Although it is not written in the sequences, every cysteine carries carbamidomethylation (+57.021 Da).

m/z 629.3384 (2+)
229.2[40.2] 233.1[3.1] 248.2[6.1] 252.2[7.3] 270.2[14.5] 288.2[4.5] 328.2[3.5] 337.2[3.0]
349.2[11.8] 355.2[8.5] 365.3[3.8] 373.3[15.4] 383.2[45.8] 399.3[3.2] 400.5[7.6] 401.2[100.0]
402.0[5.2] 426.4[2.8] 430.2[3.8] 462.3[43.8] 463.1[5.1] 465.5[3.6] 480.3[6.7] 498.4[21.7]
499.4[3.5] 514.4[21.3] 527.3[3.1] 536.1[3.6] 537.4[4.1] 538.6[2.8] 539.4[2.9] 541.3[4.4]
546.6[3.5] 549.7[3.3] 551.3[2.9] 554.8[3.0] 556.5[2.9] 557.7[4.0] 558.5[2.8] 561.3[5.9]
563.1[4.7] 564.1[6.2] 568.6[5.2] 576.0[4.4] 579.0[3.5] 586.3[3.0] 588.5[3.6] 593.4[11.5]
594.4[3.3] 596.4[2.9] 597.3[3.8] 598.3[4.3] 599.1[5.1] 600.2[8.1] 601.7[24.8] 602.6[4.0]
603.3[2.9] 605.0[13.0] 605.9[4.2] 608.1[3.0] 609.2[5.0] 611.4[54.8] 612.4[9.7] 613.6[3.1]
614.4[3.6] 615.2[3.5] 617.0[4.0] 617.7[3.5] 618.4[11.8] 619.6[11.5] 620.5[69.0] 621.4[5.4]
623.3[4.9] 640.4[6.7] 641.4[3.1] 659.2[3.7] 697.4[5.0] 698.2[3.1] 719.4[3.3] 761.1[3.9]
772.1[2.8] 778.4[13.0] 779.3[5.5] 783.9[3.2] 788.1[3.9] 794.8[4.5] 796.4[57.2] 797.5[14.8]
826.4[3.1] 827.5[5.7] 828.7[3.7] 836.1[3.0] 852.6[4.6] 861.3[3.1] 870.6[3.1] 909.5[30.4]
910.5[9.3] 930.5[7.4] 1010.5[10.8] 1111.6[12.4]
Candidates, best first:
  VIDPNTGVITTQ	confident
Molecular formula: C54H92N14O20
Theoretical neutral mass: 1256.6612 Da
Precursor mass error: +0.8 ppm
Bond coverage: 8 of 11
From protein: Protocadherin Fat 4 (FAT4, Q6V0I7)
Location: 3242-3253
Organism: Homo sapiens
Measured neutral mass: 1256.662 Da
Explained peaks: parent-H2O++ 620.5 | b8+ 796.4 | y4+ 462.3 | b9+ 909.5 | b8+ iso1 797.5 | b8-H2O+ 778.4 | b11+ 1111.6 | y3+ 349.2 | y6+ 618.4 | b10+ 1010.5 | b9+ iso1 910.5 | y9+ 930.5 | b6+ 640.4 | y2+ 248.2 | y5+ 561.3 | b8-H2O+ iso1 779.3 | y4+ iso1 463.1 | b7+ 697.4 | b3+ 328.2 | y7+ 719.4 | b6+ iso1 641.4 | b5+ 539.4

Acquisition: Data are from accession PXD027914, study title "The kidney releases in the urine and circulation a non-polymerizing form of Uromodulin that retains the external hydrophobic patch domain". Sample origin: Homo sapiens. Experimental condition: method: Orbitrap Fusion Lumos, chymotrypsin digest, CID. The digestion used chymotrypsin. Fragmentation mode: CID. Fragment masses are of low resolution, good to about 0.5 m/z.